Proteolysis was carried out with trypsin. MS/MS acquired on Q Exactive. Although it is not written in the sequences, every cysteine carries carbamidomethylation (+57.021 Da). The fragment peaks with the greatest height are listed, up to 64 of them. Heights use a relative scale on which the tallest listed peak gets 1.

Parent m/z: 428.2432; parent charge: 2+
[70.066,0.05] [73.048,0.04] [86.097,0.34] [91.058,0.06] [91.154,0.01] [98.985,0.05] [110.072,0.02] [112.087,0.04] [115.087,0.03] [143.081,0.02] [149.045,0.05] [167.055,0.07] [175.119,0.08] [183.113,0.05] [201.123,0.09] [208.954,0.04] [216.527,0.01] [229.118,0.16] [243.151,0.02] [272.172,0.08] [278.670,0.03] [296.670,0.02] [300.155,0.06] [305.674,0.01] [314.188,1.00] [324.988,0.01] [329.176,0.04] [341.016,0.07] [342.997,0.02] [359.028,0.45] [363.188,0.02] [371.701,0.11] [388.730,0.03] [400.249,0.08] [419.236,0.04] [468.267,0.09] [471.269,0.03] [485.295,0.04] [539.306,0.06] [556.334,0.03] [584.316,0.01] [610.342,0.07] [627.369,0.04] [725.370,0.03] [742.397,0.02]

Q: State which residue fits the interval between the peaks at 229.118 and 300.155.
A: They sit 71.037 apart, and that matches alanine (A) (residue mass 71.037).

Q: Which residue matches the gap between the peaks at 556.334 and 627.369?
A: Difference 71.035, in line with alanine (A) (residue mass 71.037).

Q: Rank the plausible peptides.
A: LDAAGRPR, 0.99

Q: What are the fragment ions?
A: 70.066 is imm. P, 86.097 is imm. L/I, 112.087 is imm. R-NH3, 115.087 is internal AA-CO, 143.081 is internal AA, 175.119 is y(1), 201.123 is a(2), 229.118 is b(2), 243.151 is y(4)++, 272.172 is y(2), 278.670 is y(5)++, 300.155 is b(3), 305.674 is y(6)-NH3++, 314.188 is y(6)++, 363.188 is y(7)-NH3++, 371.701 is y(7)++, 419.236 is precursor-H2O++, 468.267 is y(4)-NH3, 485.295 is y(4), 539.306 is y(5)-NH3, 556.334 is y(5), 584.316 is b(6), 610.342 is y(6)-NH3, 627.369 is y(6), 725.370 is y(7)-NH3, 742.397 is y(7)

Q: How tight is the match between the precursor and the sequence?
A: Taking 428.2434 as the calculated m/z, the error equals -0.5 ppm.